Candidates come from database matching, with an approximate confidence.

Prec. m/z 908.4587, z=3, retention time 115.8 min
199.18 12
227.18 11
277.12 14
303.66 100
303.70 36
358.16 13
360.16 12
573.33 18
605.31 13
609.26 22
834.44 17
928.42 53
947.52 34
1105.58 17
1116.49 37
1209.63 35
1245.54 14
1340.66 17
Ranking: {"IENNHLLLFDLGVESTGYVSDMTR": "high"}
Theoretical neutral mass: 2722.3272 Da | Mass error: +9.9 ppm | Matched intensity: 52% | Cleavages seen: 7 of 23 | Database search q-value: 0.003 | Neutral mass: 2722.354 Da | Order taken from the database: I1-L7, F9-D10, L11-V13, S15-T16, G17-V19, S20-R24
Assigned peaks:
- int LL-CO, 199.18
- int LL, 227.18
- b10 2+, 605.31
- y5, 609.26
- b7, 834.44
- y8, 928.42
- b8, 947.52
- y10, 1116.49
- b10, 1209.63
- y11, 1245.54

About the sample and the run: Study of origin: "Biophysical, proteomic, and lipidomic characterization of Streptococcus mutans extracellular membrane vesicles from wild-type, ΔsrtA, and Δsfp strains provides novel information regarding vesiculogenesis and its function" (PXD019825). Sampled organism(s): Streptococcus mutans serotype C. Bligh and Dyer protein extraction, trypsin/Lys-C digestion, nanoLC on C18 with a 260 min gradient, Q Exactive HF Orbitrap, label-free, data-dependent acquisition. Conditions of this sample: material: cytoplasmic membrane; medium: Terleckyj defined medium; genotype: wild type. Enzymatic digestion was performed using trypsin. Source instrument: Q Exactive HF.